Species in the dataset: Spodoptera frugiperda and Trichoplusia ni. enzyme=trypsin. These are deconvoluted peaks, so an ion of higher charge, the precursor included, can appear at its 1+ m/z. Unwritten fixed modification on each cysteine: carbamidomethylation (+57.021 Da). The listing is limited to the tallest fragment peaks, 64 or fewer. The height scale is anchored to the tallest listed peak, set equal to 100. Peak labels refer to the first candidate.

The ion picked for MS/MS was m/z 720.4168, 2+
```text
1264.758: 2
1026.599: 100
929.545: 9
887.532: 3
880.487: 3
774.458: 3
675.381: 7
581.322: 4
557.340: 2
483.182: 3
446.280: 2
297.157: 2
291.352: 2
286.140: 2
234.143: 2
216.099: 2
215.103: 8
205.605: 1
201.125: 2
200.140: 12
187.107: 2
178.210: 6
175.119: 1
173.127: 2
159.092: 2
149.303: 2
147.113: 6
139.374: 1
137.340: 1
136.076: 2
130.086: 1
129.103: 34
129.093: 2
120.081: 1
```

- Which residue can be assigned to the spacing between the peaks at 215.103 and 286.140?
  Spacing 71.037 -> alanine (A), residue mass 71.037.

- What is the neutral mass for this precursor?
  That works out to 1438.819 Da: (m/z − 1.00728) × 2.

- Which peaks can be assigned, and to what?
  y1-H2O (129.103) | y1-NH3 (130.086) | y1 (147.113) | Imm-W (159.092) | a2 (187.107) | internal AK (200.140) | b2 (215.103) | b3 (286.140) | y3 (446.280) | y8 (929.545) | y9 (1026.599)

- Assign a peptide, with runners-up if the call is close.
  VDAKPPATITWLK - 0.99

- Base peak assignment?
  For m/z 1026.599, the assignment is y9: the last 9 residues (PPATITWLK), charge 1+.

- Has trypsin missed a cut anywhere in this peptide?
  No site was missed.